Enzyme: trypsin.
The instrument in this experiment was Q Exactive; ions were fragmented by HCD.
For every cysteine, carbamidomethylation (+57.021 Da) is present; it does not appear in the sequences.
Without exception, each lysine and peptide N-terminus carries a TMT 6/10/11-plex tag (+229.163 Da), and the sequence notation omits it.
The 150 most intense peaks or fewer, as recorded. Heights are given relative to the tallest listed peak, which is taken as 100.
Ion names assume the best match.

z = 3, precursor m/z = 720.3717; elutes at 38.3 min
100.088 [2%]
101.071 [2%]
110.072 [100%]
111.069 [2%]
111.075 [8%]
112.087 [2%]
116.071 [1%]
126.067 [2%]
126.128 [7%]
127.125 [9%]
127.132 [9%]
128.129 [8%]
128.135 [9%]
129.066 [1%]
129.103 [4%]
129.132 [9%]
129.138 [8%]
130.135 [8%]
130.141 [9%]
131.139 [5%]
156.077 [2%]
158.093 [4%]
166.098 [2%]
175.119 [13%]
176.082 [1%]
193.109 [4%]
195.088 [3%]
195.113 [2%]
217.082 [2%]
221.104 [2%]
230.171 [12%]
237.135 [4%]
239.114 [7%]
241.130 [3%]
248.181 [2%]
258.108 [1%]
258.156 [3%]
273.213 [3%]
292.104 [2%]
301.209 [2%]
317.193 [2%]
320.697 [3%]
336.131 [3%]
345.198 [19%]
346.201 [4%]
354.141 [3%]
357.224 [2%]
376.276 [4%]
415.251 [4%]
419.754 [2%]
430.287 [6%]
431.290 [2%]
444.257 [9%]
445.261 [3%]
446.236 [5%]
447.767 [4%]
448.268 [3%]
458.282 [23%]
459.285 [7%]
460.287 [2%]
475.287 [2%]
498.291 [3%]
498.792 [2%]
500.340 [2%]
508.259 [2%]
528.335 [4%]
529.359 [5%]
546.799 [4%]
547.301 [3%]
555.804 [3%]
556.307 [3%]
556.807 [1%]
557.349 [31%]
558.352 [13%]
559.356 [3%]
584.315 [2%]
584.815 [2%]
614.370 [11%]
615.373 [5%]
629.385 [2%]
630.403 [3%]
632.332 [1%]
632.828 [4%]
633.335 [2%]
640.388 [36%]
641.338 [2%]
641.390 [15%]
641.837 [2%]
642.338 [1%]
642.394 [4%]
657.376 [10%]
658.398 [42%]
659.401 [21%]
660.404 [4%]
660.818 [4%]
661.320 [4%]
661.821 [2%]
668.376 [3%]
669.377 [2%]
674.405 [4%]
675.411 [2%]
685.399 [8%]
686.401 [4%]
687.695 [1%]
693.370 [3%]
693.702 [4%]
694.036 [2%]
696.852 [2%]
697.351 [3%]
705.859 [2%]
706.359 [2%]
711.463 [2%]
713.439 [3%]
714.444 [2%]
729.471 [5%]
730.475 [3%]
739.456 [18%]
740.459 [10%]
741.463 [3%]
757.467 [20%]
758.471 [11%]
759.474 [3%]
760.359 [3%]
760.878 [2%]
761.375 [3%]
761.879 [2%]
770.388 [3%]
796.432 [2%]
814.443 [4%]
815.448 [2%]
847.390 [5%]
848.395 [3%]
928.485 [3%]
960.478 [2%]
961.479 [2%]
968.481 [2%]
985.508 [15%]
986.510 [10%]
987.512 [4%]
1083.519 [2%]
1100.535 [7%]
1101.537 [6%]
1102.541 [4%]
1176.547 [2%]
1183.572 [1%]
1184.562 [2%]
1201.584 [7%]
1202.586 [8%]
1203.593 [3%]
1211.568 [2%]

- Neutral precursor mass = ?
  Evaluating 3 × (m/z − 1.00728) gives 2158.093 Da.

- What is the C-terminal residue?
  Arginine (R)

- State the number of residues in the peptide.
  It contains 17 residues.

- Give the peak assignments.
  175.119 -> y1 +R | 508.259 -> y4 +SVM[+15.9949] | 345.198 -> b1 +D | 458.282 -> b2 +L | 557.349 -> b3 +V | 658.398 -> b4 +T | 757.467 -> b5 +V | 447.767 -> b6^2 +H | 498.291 -> b7^2 +T | 555.804 -> b8^2 +D | 584.315 -> b9^2 +G | 641.338 -> b10^2 +N | 705.859 -> b11^2 +E | 158.093 -> y1-NH3 | 258.156 -> y2-CH4SO | 357.224 -> y3-CH4SO | 444.257 -> y4-CH4SO | 685.399 -> y6-CH4SO | 814.443 -> y7-CH4SO | 928.485 -> y8-CH4SO | 985.508 -> y9-CH4SO | 1100.535 -> y10-CH4SO | 1201.584 -> y11-CH4SO | 640.388 -> b4-H2O | 739.456 -> b5-H2O | 546.799 -> b8-H2O^2 | 632.332 -> b10-H2O^2 | 632.828 -> b10-NH3^2 | 696.852 -> b11-H2O^2 | 697.351 -> b11-NH3^2 | 760.878 -> b12-H2O^2 | 761.375 -> b12-NH3^2 | 430.287 -> a2 | 529.359 -> a3 | 630.403 -> a4 | 729.471 -> a5 | 217.082 -> internal-TD | 221.104 -> internal-HT-H2O | 237.135 -> internal-VH | 239.114 -> internal-HT | 258.108 -> internal-EQ | 336.131 -> internal-HTD-H2O | 354.141 -> internal-HTD | 101.071 -> imm Q | 110.072 -> imm H | 112.087 -> imm R-NH3 | 230.171 -> whole tag | 126.128 -> reporter ion | 127.125 -> reporter ion | 127.132 -> reporter ion | 128.129 -> reporter ion | 128.135 -> reporter ion | 129.132 -> reporter ion | 129.138 -> reporter ion | 130.135 -> reporter ion | 130.141 -> reporter ion | 131.139 -> reporter ion | 111.075 -> imm H 13C | 346.201 -> b1 13C | 431.290 -> a2 13C | 445.261 -> y4-CH4SO 13C | 448.268 -> b6^2 13C | 459.285 -> b2 13C | 460.287 -> b2 13C2 | 498.792 -> b7^2 13C | 547.301 -> b8-H2O^2 13C | 556.307 -> b8^2 13C | 556.807 -> b8^2 13C2 | 558.352 -> b3 13C | 559.356 -> b3 13C2 | 584.815 -> b9^2 13C | 633.335 -> b10-NH3^2 13C | 641.390 -> b4-H2O 13C | 641.837 -> b10^2 13C | 642.338 -> b10^2 13C2 | 642.394 -> b4-H2O 13C2 | 659.401 -> b4 13C | 660.404 -> b4 13C2 | 686.401 -> y6-CH4SO 13C | 706.359 -> b11^2 13C | 730.475 -> a5 13C | 740.459 -> b5-H2O 13C | 741.463 -> b5-H2O 13C2 | 758.471 -> b5 13C | 759.474 -> b5 13C2 | 761.879 -> b12-NH3^2 13C | 815.448 -> y7-CH4SO 13C | 986.510 -> y9-CH4SO 13C | 987.512 -> y9-CH4SO 13C2 | 1101.537 -> y10-CH4SO 13C | 1102.541 -> y10-CH4SO 13C2 | 1202.586 -> y11-CH4SO 13C | 1203.593 -> y11-CH4SO 13C2

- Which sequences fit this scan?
  DLVTVHTDGNEQLSVM[+15.9949]R
Estimated confidence: near certain, 99%